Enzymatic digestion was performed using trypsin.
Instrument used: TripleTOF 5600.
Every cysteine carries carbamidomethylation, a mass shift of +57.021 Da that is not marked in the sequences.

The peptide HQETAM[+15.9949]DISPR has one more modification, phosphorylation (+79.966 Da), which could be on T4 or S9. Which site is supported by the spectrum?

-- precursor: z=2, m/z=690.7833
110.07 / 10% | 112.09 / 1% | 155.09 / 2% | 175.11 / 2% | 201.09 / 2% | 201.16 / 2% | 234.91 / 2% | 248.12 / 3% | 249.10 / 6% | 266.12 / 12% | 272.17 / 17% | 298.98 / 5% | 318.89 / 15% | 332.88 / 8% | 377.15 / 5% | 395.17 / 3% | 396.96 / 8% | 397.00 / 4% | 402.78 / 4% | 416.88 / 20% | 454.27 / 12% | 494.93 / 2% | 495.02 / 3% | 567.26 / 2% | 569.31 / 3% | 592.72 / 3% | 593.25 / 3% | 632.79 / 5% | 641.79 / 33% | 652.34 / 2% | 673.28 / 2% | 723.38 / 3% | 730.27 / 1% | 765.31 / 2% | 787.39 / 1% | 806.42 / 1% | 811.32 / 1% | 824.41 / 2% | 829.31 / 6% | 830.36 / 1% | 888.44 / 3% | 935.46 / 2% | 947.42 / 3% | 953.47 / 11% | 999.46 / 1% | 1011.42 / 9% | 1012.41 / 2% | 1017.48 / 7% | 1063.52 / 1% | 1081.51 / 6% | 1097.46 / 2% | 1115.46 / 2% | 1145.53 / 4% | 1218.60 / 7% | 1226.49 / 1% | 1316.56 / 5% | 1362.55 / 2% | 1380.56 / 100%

The ions b5 at 567.26 and b7 at 829.31 fit S9 and not T4. The modification is placed on S9, which gives HQETAM[+15.9949]DIS[+79.9663]PR.

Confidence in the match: almost certain
Peak labels:
| m/z | ion |
|---|---|
| 272.17 | y2 |
| 1115.46 | y9 |
| 266.12 | b2 |
| 395.17 | b3 |
| 567.26 | b5 |
| 829.31 | b7 |
| 454.27 | y4-H3PO4 |
| 569.31 | y5-H3PO4 |
| 787.39 | y7-H3PO4 |
| 888.44 | y8-H3PO4 |
| 1017.48 | y9-H3PO4 |
| 1145.53 | y10-H3PO4 |
| 1226.49 | y10-NH3 |
| 249.10 | b2-NH3 |
| 377.15 | b3-H2O |
| 811.32 | b7-H2O |
| 1011.42 | b9-H3PO4 |
| 641.79 | p-H3PO4^2 |
| 1380.56 | p |
| 110.07 | Imm-H |
| 112.09 | Imm-R-NH3 |